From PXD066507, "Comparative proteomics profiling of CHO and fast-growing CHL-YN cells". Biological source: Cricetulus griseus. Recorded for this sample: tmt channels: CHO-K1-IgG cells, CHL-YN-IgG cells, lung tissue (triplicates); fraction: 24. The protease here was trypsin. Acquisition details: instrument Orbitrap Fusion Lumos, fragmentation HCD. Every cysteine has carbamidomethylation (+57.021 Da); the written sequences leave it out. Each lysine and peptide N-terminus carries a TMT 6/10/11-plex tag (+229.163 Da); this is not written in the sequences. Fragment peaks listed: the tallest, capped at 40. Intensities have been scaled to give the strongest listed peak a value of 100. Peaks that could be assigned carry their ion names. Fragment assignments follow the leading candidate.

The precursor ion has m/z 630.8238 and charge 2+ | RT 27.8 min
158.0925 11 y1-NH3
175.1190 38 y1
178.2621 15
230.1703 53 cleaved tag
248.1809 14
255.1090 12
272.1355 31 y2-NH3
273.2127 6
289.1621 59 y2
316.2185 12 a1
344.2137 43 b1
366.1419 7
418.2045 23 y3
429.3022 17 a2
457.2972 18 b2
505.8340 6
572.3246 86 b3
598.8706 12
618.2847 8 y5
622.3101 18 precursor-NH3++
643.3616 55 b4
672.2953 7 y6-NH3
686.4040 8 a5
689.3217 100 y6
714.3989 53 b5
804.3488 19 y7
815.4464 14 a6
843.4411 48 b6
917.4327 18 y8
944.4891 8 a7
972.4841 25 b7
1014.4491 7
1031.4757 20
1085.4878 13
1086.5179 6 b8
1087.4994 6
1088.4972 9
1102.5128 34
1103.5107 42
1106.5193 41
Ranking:
1) NIDAAEENR (confident)
Modified residues: only the fixed ones
Backbone bonds with an ion: 8 of 8
Precursor neutral mass: 1259.633 Da
Order not fixed by the main ion series: none